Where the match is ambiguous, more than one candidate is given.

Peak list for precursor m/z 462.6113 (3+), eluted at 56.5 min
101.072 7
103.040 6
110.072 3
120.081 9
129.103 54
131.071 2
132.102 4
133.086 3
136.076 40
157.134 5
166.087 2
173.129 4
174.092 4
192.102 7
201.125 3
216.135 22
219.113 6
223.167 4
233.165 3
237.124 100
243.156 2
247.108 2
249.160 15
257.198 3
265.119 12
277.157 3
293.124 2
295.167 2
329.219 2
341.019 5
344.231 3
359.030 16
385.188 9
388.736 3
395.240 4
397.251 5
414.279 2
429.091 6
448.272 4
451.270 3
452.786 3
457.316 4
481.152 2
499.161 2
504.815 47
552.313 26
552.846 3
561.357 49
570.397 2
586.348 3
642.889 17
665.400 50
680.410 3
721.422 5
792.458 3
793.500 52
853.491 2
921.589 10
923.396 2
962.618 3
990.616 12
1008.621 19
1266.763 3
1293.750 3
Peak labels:
m/z 132.102: y1 +L
m/z 295.167: y2 +Y
m/z 451.270: y3 +R
m/z 552.313: y4 +T
m/z 665.400: y5 +L
m/z 793.500: y6 +K
m/z 397.251: y6++
m/z 921.589: y7 +K
m/z 1008.621: y8 +S
m/z 504.815: y8++
m/z 561.357: y9++ +I
m/z 642.889: y10++ +Y
m/z 265.119: b2 +TY
m/z 721.422: b6
m/z 277.157: y2-H2O
m/z 388.736: y6-NH3++
m/z 452.786: y7-NH3++
m/z 990.616: y8-H2O
m/z 552.846: y9-NH3++
m/z 1266.763: y10-H2O
m/z 247.108: b2-H2O
m/z 237.124: a2
m/z 173.129: int. IS-CO
m/z 201.125: int. IS
m/z 216.135: int. SK
m/z 257.198: int. KK
m/z 329.219: int. ISK
m/z 344.231: int. SKK
m/z 457.316: int. ISKK
m/z 136.076: immonium Y
Peptide: TYISKKLTRYL (0.99)
Elemental formula: C65H108N16O17
Precursor error: +3.1 ppm
Backbone bonds with an ion: 10 of 10
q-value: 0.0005

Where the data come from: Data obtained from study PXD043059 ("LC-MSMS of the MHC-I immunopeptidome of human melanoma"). Sampled organism(s): Homo sapiens. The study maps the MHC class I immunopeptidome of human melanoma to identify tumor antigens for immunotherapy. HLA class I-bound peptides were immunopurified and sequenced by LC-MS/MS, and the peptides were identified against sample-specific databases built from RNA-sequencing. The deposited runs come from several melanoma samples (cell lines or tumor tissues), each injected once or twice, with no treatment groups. The sample: extract: MHC class I immunoprecipitated peptides. No protease digestion was performed before the peptides were measured. Instrument used: orbitrap.